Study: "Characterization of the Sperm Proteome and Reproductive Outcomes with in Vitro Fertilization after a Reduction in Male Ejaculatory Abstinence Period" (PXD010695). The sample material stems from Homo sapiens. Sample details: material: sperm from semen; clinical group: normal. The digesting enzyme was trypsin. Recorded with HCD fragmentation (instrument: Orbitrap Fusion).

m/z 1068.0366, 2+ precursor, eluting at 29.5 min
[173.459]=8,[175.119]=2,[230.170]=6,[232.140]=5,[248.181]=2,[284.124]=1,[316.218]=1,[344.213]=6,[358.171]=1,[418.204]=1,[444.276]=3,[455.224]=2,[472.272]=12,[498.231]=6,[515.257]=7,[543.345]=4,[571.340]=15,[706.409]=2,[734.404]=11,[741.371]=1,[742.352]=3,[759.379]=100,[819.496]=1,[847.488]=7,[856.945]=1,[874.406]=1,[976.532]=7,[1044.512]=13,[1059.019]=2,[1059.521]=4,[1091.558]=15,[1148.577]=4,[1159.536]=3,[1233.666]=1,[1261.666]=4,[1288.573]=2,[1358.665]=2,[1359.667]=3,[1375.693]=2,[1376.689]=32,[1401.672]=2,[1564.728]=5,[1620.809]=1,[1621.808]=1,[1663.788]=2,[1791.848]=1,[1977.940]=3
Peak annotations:
175.119	y1 +R
232.140	y2 +G
418.204	y4 +GE
515.257	y5 +P
759.379	y7 +PF
874.406	y8 +D
1044.512	y10 +GL
1159.536	y11 +D
1288.573	y12 +E
1401.672	y13 +L
1564.728	y14 +Y
1663.788	y15 +V
1791.848	y16 +Q
344.213	b1 +[TMT6plex]-N
472.272	b2 +Q
571.340	b3 +V
734.404	b4 +Y
847.488	b5 +L
976.532	b6 +E
1091.558	b7 +D
1148.577	b8 +G
1261.666	b9 +L
1376.689	b10 +D
1620.809	b12 +PF
498.231	y5-NH3
741.371	y7-H2O
742.352	y7-NH3
1359.667	b10-NH3
316.218	a1
444.276	a2
543.345	a3
706.409	a4
819.496	a5
1233.666	a9
1059.019	parent-H2O^2
1059.521	parent-NH3^2
284.124	PGE internal
230.170	cleaved tag
1621.808	b12+i
Leading candidate: [TMT6plex]-NQVYLEDGLDPFPGEGR
Probability: 0.99
Modifications: a TMT 6/10/11-plex tag on the N-terminus
Matched intensity: 94%
From protein: UBX domain-containing protein 11 (UBXN11, Q5T124)
Protein positions: 290-306
Species: Homo sapiens
Observed mass: 2134.059 Da